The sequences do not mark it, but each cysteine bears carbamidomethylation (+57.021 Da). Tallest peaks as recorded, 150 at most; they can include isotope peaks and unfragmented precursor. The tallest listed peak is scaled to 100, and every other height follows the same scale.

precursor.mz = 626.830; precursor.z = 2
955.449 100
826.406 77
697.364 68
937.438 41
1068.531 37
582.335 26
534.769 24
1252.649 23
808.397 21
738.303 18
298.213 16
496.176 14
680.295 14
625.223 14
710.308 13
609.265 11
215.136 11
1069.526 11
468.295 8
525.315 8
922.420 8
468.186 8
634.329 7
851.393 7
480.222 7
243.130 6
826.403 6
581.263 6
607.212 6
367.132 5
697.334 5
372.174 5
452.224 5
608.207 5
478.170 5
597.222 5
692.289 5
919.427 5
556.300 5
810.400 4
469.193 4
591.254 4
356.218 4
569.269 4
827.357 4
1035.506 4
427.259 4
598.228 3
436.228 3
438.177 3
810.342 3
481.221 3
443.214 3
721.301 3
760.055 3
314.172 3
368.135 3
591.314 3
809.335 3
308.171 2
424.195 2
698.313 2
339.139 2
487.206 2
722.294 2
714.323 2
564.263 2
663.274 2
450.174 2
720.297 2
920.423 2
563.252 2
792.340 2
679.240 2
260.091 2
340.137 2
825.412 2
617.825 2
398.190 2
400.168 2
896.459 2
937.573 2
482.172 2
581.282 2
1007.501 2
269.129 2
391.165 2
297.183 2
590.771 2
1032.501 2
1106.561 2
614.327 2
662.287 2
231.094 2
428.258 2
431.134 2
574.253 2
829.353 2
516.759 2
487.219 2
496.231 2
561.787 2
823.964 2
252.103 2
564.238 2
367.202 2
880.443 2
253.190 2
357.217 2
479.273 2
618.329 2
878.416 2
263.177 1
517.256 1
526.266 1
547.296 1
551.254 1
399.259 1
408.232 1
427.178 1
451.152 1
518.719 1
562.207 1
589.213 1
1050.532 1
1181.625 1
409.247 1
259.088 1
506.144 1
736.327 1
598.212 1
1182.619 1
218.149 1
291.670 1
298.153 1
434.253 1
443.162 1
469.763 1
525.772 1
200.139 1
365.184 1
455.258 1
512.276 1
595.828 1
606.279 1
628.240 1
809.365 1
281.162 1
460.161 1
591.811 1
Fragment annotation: y2 (218.149), b3 (391.165), b8 (922.420), b9 (1035.506), b10 (1106.561), y2-H2O (200.139), precursor-H2O++ (617.825), precursor (1252.649), precursor-H2O++ 13C (618.329)
Best match: EFNAIYPSLAK
ID confidence: 0.70
Observed mass: 1251.645 Da

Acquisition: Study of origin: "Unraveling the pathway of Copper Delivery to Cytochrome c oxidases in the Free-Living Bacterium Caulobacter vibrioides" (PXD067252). The sample was prepared from Caulobacter vibrioides NA1000. Sample conditions: strain: NA1000; material: whole cells. Enzyme: trypsin. Measurements were performed with timsTOF Pro as the instrument.